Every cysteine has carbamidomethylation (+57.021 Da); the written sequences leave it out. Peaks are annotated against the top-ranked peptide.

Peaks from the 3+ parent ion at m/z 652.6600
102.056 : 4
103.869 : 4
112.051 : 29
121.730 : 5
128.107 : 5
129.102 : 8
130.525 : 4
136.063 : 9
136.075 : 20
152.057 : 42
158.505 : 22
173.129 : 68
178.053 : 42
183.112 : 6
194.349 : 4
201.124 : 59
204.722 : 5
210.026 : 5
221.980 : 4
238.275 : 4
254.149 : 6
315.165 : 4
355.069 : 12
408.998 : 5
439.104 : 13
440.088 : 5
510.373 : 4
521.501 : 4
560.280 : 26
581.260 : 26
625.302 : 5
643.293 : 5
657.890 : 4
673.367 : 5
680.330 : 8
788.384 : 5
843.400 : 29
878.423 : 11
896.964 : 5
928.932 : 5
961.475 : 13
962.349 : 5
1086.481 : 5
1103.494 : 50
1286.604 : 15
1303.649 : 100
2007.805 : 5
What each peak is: {"581.260": "y5", "680.330": "y6", "843.400": "y7", "878.423": "y16++", "201.124": "b2", "129.102": "y1-H2O", "315.165": "y3-H2O", "183.112": "b2-H2O", "254.149": "b3-H2O", "173.129": "a2", "102.056": "E immonium", "136.075": "Y immonium"}
Sequence: VTAVEAKEDGIYVTM[+15.9949]EGK - low
Measured neutral mass: 1954.958 Da

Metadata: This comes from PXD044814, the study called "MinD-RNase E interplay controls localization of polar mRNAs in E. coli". Species of origin: Escherichia coli. Sample details: strain: chi1488 (minicell-producing); material: minicells (cell poles); extract: anti-GFP pull-down of MS2-GFP-bound RNA, on-bead tryptic digest. The protein sample was treated with trypsin for digestion. MS/MS acquired on Q Exactive Plus. The peak lists were processed by MaxQuant, which moves fragments of known charge to their 1+ m/z.